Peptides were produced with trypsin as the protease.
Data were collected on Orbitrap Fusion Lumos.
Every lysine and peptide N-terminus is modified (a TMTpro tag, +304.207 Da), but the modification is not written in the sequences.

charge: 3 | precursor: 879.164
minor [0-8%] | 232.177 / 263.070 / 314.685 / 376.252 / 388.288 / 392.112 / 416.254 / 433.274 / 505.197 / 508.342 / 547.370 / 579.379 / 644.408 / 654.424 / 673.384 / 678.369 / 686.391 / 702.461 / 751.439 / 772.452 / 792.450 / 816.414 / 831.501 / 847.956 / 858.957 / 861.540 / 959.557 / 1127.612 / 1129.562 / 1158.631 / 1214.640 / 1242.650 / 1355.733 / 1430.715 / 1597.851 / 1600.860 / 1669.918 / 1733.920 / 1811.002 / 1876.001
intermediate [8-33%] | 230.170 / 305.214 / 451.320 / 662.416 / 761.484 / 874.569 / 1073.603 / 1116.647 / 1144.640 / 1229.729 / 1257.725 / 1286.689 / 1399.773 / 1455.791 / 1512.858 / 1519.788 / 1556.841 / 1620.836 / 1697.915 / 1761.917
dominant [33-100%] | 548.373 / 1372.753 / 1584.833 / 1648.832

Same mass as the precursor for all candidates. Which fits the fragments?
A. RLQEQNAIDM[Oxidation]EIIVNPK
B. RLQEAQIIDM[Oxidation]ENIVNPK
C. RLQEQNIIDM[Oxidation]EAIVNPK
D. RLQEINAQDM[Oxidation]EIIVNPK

RLQEQNAIDM[Oxidation]EIIVNPK, choice A. b and y ions matched: 16 for A, 11 for B, 11 for C and 13 for D.

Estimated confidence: 99%
Annotation:
int(DM[Oxidation]): 263.07
tag ion: 305.21
int(DM[Oxidation]E): 392.11
b4 2+: 416.25
y1: 451.32
int(IDM[Oxidation]E): 505.20
y2: 548.37
y3-H2O: 644.41
y3: 662.42
b9-NH3 2+: 678.37
b3: 702.46
y4: 761.48
b4: 831.50
y5: 874.57
b5: 959.56
b6: 1073.60
a7: 1116.65
b7-NH3: 1127.61
b7: 1144.64
a8: 1229.73
b8: 1257.73
b9-NH3: 1355.73
b9: 1372.75
b10-CH4SO: 1455.79
b10: 1519.79
b11-CH4SO: 1584.83
a11: 1620.84
b11: 1648.83
b12-CH4SO: 1697.92
a12: 1733.92
b12: 1761.92
b13-CH4SO: 1811.00